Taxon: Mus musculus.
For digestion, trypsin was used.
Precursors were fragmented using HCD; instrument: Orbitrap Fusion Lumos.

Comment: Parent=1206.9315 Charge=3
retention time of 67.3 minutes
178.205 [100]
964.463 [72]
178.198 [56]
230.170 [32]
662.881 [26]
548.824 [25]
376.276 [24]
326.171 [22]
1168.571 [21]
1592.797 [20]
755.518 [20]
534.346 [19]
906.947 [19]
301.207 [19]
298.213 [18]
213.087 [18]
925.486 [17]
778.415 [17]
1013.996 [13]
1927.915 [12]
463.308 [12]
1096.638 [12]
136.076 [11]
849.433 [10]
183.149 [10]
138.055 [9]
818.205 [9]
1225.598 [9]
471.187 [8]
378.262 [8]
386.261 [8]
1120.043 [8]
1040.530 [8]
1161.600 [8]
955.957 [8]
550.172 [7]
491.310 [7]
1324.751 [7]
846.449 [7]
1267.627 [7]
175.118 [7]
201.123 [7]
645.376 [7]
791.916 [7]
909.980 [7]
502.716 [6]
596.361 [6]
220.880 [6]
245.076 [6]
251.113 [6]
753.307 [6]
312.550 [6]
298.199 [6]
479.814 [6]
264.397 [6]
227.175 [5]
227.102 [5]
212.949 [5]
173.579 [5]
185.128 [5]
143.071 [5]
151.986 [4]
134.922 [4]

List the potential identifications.
(tmt)-APK(tmt)PEDIDEEDDDVPDLVENFDEASK(tmt) [0.99]

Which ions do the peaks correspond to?
PD internal = 213.087 | PE internal = 227.102 | intact tag = 230.170 | ED internal = 245.076 | b1+ = 301.207 | PDL internal = 326.171 | y1+ = 376.276 | b3++ = 378.262 | y2+ = 463.308 | b5++ = 491.310 | y3+ = 534.346 | b6++ = 548.824 | b7-H2O++ = 596.361 | y4-H2O+ = 645.376 | b8++ = 662.881 | b3+ = 755.518 | y5+ = 778.415 | b10++ = 791.916 | b11++ = 849.433 | b12++ = 906.947 | y6+ = 925.486 | b13-NH3++ = 955.957 | b13++ = 964.463 | b14++ = 1013.996 | b6+ = 1096.638 | b16++ = 1120.043 | y8+ = 1168.571 | y9+ = 1267.627 | b8+ = 1324.751 | y12+ = 1592.797 | b13+ = 1927.915

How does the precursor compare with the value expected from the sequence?
Using the theoretical m/z of 1206.9312, one obtains an error of +0.3 ppm.

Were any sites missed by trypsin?
None.